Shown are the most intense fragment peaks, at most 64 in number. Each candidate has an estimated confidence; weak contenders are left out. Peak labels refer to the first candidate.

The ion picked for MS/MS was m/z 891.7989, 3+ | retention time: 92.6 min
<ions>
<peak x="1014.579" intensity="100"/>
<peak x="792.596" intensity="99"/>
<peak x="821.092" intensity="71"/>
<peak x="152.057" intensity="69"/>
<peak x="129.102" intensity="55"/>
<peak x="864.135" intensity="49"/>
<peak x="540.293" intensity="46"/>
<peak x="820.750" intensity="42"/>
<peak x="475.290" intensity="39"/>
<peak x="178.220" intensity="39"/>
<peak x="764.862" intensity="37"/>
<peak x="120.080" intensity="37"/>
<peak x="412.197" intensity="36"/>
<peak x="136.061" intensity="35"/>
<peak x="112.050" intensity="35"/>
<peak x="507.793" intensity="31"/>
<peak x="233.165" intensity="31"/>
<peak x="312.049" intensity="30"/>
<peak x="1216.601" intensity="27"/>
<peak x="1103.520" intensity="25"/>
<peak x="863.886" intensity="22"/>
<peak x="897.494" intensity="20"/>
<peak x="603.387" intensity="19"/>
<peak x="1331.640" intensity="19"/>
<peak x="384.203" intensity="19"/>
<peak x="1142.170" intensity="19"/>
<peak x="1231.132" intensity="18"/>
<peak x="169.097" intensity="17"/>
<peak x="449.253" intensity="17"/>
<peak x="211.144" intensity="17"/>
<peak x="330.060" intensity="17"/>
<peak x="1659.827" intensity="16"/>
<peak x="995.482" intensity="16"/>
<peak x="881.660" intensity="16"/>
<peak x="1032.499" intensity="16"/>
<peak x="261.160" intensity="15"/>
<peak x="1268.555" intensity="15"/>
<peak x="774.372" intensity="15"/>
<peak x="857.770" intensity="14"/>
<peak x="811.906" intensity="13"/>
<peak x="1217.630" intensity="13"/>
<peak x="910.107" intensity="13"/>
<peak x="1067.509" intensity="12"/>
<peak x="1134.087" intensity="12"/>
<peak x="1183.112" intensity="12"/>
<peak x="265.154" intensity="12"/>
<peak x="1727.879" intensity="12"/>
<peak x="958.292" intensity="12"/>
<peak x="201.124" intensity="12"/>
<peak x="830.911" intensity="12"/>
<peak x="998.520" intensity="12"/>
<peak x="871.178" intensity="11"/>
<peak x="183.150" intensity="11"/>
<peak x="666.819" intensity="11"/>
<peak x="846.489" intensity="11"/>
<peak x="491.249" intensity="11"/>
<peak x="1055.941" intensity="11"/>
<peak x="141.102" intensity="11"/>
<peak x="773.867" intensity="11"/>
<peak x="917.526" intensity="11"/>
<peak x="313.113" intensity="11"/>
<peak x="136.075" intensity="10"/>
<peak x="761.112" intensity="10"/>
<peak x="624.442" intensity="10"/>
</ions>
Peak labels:
imm. F 120.080
imm. Y 136.075
a2 233.165
b2 261.160
y2 265.154
internal PAGW 412.197
y4 475.290
y9^2+ 507.793
internal PAGWK 540.293
y5 603.387
b14-H2O^2+ 764.862
b14^2+ 773.867
b14^2+ isotope 774.372
y7 846.489
y8 917.526
y9 1014.579
b9 1032.499
b10 1103.520
b11 1216.601
b12 1331.640
b15 1659.827
Peptide call: FITAQNHGYALDNTLPAGWKPLFV 0.99
Modified residues: none
Theoretical neutral mass: 2672.3751 Da
Precursor error: -0.1 ppm
Matched intensity: 37%
Bonds covered: 12 of 23
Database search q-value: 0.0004
Residues the ladder does not order: F1-I2, T3-Y9, N13-T14, G18-W19, P21-L22, F23-V24

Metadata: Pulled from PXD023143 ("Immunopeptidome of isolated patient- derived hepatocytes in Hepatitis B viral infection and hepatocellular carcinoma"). Biological source: Homo sapiens. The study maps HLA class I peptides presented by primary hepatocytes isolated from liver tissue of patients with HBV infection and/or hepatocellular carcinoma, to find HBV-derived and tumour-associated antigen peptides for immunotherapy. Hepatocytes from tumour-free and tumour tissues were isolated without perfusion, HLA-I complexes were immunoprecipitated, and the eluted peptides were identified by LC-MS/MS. Recorded for this sample: extract: HLA-I bound peptides (immunoprecipitation). No protease was used to prepare these peptides. Fragmentation by HCD; spectra measured on Orbitrap Fusion Lumos.